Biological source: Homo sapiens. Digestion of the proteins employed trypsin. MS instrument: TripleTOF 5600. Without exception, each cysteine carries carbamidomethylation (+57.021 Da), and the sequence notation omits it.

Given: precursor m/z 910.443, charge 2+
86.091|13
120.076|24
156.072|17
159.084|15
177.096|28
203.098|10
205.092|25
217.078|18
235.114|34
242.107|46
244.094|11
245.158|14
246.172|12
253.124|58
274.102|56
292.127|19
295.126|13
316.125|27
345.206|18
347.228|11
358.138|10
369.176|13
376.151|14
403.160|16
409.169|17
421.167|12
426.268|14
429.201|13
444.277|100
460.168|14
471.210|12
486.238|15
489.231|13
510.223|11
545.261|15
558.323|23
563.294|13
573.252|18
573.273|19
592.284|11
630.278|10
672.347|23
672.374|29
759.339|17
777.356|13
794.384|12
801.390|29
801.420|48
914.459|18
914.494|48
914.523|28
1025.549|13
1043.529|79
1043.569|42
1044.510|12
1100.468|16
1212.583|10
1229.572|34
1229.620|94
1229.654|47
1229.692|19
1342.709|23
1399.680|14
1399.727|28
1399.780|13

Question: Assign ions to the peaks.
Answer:
| m/z | ion |
|---|---|
| 347.23 | y3+ |
| 444.28 | y4+ |
| 558.32 | y5+ |
| 672.37 | y6+ |
| 801.42 | y7+ |
| 914.49 | y8+ |
| 1043.53 | y9+ |
| 1229.62 | y10+ |
| 1342.71 | y11+ |
| 1399.73 | y12+ |
| 292.13 | b3+ |
| 421.17 | b4+ |
| 777.36 | b7+ |
| 426.27 | y4-H2O+ |
| 1212.58 | y10-NH3+ |
| 403.16 | b4-H2O+ |
| 573.27 | b6-H2O+ |
| 759.34 | b7-H2O+ |
| 274.10 | internal-SEG |
| 358.14 | internal-ENN |

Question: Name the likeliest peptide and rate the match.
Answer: GFSEGLWEIENNPTVK (firm)

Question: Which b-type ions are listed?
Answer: b3, b4 and b7.